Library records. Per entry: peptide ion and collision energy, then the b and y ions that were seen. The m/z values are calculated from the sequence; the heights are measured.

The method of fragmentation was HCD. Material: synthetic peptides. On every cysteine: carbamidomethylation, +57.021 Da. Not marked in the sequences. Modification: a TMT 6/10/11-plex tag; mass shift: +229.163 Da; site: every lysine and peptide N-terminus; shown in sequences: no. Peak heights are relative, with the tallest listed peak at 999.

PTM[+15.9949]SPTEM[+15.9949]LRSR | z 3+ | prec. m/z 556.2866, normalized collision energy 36
175.119 833 y1
262.151 333 y2
266.172 333 y4^2+
339.689 500 y5^2+
428.271 333 b2
503.261 666 y8^2+
546.777 166 y9^2+
662.338 999 b4
989.481 333 b7

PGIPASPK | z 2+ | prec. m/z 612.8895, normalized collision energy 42
316.202 60 y4^2+
327.223 20 b1
376.276 220 y1
384.244 959 b2
473.328 929 y2
497.328 699 b3
560.361 290 y3
594.381 20 b4
631.398 70 y4
665.418 120 b5
728.450 999 y5
752.450 90 b6
841.534 30 y6
898.556 20 y7

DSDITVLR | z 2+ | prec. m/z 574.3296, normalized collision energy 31
175.119 849 y1
288.203 70 y2
345.197 200 b1
387.271 30 y3
432.229 40 b2
488.319 60 y4
547.256 999 b3
601.403 929 y5
660.340 320 b4
716.430 70 y6
761.388 819 b5
803.462 450 y7
860.456 749 b6
973.540 450 b7

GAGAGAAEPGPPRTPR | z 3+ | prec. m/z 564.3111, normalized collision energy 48
175.119 310 y1
272.172 190 y2
287.192 160 b1
313.690 30 y5^2+
358.229 140 b2
362.217 120 y6^2+
373.219 90 y3
390.727 60 y7^2+
415.250 240 b3
439.254 659 y8^2+
486.287 220 b4
539.294 20 y10^2+
543.309 939 b5
603.323 40 y12^2+
614.346 999 b6
626.373 20 y5
638.841 10 y13^2+
667.352 20 y14^2+
685.383 420 b7
723.426 40 y6
758.907 10 b15^2+
780.448 30 y7
814.426 160 b8
877.500 100 y8
968.500 20 b10
1077.580 20 y10

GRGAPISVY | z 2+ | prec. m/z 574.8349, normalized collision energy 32
182.081 270 y1
281.150 110 y2
286.179 50 b4^2+
334.706 100 b5^2+
391.248 240 b6^2+
434.764 999 b7^2+
443.293 30 b2
484.298 809 b8^2+
571.351 90 b4
578.318 60 y5
781.488 190 b6
868.520 480 b7
967.589 130 b8

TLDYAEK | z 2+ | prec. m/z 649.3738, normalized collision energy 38
331.218 400 b1
376.276 589 y1
444.302 180 b2
505.318 270 y2
559.329 999 b3
576.355 260 y3
722.392 230 b4
739.419 699 y4
793.429 220 b5
854.446 220 y5
922.472 210 b6
967.530 200 y6

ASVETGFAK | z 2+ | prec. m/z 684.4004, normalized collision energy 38
301.207 899 b1
376.276 999 y1
388.239 919 b2
447.313 559 y2
487.308 559 b3
594.381 250 y3
616.350 879 b4
651.403 609 y4
717.398 360 b5
752.450 769 y5
774.419 400 b6
881.493 539 y6
921.488 410 b7
980.561 230 y7
992.525 230 b8
1067.593 450 y8

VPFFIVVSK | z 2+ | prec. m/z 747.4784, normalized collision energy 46
329.239 999 b1
376.276 320 y1
426.291 70 b2
463.308 609 y2
562.376 430 y3
573.360 150 b3
661.445 310 y4
720.428 190 b4
774.529 100 y5
833.512 70 b5
921.597 50 y6
932.581 30 b6
1068.666 10 y7
1165.718 30 y8

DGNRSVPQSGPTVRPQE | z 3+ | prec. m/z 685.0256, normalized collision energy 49
148.060 90 y1
276.119 290 y2
336.685 929 b4^2+
345.197 999 b1
365.198 130 y6^2+
373.172 939 y3
380.201 350 b5^2+
402.219 559 b2
429.735 460 b6^2+
442.235 80 y8^2+
478.262 130 b7^2+
516.262 699 b3
529.273 170 y4
542.291 320 b8^2+
585.807 210 b9^2+
614.318 589 b10^2+
628.341 320 y5
662.844 110 b11^2+
672.363 100 b4
691.357 200 y13^2+
713.368 160 b12^2+
729.389 110 y6
759.395 80 b5
826.442 170 y7
854.940 50 y16^2+
858.463 60 b6
883.463 250 y8
970.495 300 y9
1098.554 90 y10
1195.607 360 y11
1227.628 60 b10
1294.675 50 y12
1381.707 40 y13

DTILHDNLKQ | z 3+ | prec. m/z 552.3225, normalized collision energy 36
147.076 20 y1
345.197 60 b1
405.240 130 b5^2+
446.245 300 b2
462.753 370 b6^2+
492.277 110 y6^2+
504.334 340 y2
519.775 280 b7^2+
559.329 799 b3
576.317 60 b8^2+
617.418 150 y3
672.413 999 b4
731.461 240 y4
809.472 30 b5
846.488 310 y5
924.499 30 b6
983.547 60 y6
1038.542 10 b7
1096.631 10 y7

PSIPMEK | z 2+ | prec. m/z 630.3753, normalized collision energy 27
376.276 170 y1
414.255 190 b2
505.318 50 y2
527.339 689 b3
636.359 30 y3
733.412 999 y4
755.432 20 b5
846.496 70 y5
884.475 80 b6
933.528 50 y6

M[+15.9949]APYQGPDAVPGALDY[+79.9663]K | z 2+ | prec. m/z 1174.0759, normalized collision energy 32
376.276 120 y1
377.206 130 b1
448.243 210 b2
545.295 10 b3
619.305 320 y2
708.359 60 b4
734.332 120 y3
836.417 120 b5
847.416 70 y4
893.439 70 b6
918.453 50 y5
950.458 30 y15^2+
975.475 70 y6
985.977 30 y16^2+
1072.528 999 y7
1105.519 110 b8
1171.596 60 y8
1176.556 100 b9
1242.633 180 y9
1275.624 260 b10
1357.660 20 y10
1454.713 50 y11
1500.735 10 b13
1511.734 100 y12
1728.846 20 b15
1899.909 40 y15

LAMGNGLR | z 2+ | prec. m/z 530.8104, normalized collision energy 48
175.119 999 y1
288.203 100 y2
343.254 749 b1
345.224 90 y3
414.291 829 b2
459.267 70 y4
516.289 140 y5
545.332 360 b3
602.353 470 b4
647.329 80 y6
716.396 290 b5
718.366 250 y7
773.418 240 b6

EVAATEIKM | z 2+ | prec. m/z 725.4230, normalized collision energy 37
359.213 999 b1
458.281 669 b2
507.316 480 y2
529.318 599 b3
600.355 490 b4
620.400 390 y3
650.897 290 b8^2+
701.403 360 b5
749.443 190 y4
830.446 759 b6
850.491 320 y5
921.528 330 y6
943.530 390 b7
992.565 440 y7
1091.633 320 y8